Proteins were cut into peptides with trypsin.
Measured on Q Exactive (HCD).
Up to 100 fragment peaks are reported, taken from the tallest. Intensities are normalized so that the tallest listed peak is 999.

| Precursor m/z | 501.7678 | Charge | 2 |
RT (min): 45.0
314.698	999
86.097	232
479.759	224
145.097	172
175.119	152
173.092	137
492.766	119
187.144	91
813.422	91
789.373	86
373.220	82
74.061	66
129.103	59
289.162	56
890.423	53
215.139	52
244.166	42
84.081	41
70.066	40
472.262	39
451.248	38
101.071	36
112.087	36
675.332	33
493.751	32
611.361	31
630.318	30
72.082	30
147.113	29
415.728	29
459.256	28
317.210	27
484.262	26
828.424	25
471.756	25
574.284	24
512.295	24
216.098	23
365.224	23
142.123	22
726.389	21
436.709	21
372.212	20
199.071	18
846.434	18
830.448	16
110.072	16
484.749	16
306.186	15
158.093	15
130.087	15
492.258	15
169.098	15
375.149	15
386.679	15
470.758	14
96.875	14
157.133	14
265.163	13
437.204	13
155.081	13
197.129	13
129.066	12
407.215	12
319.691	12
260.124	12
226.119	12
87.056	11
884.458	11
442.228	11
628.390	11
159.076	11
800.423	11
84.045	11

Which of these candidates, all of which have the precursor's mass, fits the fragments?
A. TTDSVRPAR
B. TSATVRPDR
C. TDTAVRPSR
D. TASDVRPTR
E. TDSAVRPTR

Option: D; peptide: TASDVRPTR.

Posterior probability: 0.90
Annotated peaks:
ion	m/z
y1	175.12
y3	373.22
y4^2+	265.16
y5	628.39
y5^2+	314.70
y6^2+	372.21
y7	830.45
y7^2+	415.73
y8^2+	451.25
b2	173.09
b3	260.12
b4	375.15
b6	630.32
b8	828.42
y1-NH3	158.09
y4-NH3	512.30
y5-NH3	611.36
y5-NH3^2+	306.19
y6-NH3	726.39
y7-NH3	813.42
y7-NH3^2+	407.22
y8-NH3	884.46
b2-H2O	155.08
a1	74.06
a2	145.10
a8	800.42
prec-H2O^2+	492.77
int(AS)	159.08
imm(P)	70.07
imm(V)	72.08
imm(R-NH3)	112.09